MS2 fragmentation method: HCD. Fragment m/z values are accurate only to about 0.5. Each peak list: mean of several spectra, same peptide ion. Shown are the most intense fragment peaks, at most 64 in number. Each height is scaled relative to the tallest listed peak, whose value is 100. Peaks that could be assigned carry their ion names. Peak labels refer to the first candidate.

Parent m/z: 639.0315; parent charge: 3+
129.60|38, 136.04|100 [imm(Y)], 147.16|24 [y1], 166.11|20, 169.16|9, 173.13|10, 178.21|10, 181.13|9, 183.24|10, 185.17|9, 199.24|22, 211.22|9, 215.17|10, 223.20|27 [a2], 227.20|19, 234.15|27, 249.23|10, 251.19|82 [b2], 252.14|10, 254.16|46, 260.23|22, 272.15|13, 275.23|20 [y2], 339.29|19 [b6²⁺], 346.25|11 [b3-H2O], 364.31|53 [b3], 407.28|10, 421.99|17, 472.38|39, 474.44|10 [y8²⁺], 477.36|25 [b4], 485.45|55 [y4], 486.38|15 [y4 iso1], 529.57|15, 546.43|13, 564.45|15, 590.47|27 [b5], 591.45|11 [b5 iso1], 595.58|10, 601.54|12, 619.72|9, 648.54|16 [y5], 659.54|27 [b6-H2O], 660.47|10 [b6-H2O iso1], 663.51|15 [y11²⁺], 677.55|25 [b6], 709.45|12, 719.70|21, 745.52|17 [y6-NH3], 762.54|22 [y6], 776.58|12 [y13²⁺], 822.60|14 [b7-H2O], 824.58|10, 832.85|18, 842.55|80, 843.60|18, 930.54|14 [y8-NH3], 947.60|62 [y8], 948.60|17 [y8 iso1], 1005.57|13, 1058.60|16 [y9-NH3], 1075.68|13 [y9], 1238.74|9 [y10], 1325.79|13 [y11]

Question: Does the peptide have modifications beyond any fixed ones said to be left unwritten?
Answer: None.

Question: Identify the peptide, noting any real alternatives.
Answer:
- LHLILSYQGQNYPIKK, 99%

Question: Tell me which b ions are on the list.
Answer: b2, b3, b4, b5 and b6.

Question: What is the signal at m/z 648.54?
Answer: The identity of the m/z 648.54 peak is y5: the last 5 residues (YPIKK), charge 1+.

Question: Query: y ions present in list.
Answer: y1, y2, y4, y5, y6, y8, y9, y10, y11 and y13.